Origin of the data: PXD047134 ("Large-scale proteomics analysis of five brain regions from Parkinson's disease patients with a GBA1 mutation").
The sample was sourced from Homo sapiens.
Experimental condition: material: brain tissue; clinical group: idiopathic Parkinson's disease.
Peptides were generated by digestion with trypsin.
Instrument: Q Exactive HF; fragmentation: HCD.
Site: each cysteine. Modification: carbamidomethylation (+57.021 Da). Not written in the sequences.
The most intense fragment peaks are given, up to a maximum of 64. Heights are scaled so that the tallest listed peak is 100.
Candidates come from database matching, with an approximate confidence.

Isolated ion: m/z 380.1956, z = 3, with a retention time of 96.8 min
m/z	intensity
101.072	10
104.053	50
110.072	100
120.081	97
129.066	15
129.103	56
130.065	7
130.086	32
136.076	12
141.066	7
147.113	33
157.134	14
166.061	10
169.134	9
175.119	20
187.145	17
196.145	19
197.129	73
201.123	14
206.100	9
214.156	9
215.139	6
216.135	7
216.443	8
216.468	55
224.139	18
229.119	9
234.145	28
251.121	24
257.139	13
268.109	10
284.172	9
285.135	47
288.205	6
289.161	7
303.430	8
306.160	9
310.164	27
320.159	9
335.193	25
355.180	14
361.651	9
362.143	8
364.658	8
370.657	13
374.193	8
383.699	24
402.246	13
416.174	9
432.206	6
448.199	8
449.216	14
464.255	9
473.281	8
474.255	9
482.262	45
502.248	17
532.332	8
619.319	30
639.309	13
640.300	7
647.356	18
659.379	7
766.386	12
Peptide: QLMFHFTSK (near certain)
Mods: none
Formula: C53H79N13O13S
Calculated mass: 1137.5641 Da
Explained intensity: 61%
Bond coverage: 7 of 8
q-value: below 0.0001
Peak assignments:
101.072	10	a1
104.053	50	Imm-M
110.072	100	Imm-H
120.081	97	Imm-F
129.066	15	?
129.103	56	y1-H2O
130.065	7	?
130.086	32	y1-NH3
136.076	12	?
141.066	7	?
147.113	33	y1
157.134	14	?
166.061	10	?
169.134	9	?
175.119	20	?
187.145	17	?
196.145	19	?
197.129	73	?
201.123	14	?
206.100	9	?
214.156	9	a2
215.139	6	?
216.135	7	y2-H2O
216.443	8	?
216.468	55	?
224.139	18	b2-H2O
229.119	9	?
234.145	28	y2
251.121	24	?
257.139	13	internal FH-CO
268.109	10	?
284.172	9	?
285.135	47	internal FH
288.205	6	?
289.161	7	?
303.430	8	?
306.160	9	?
310.164	27	y5(2+)
320.159	9	b5-H2O(2+)
335.193	25	y3
355.180	14	b3-H2O
361.651	9	?
362.143	8	?
364.658	8	?
370.657	13	?
374.193	8	precursor-H2O(3+)
383.699	24	y6(2+)
402.246	13	?
416.174	9	internal MFH
432.206	6	internal FHF
448.199	8	?
449.216	14	y7(2+)
464.255	9	y4-H2O
473.281	8	?
474.255	9	?
482.262	45	y4
502.248	17	b4-H2O
532.332	8	?
619.319	30	y5
639.309	13	b5-H2O
640.300	7	?
647.356	18	?
659.379	7	?
766.386	12	y6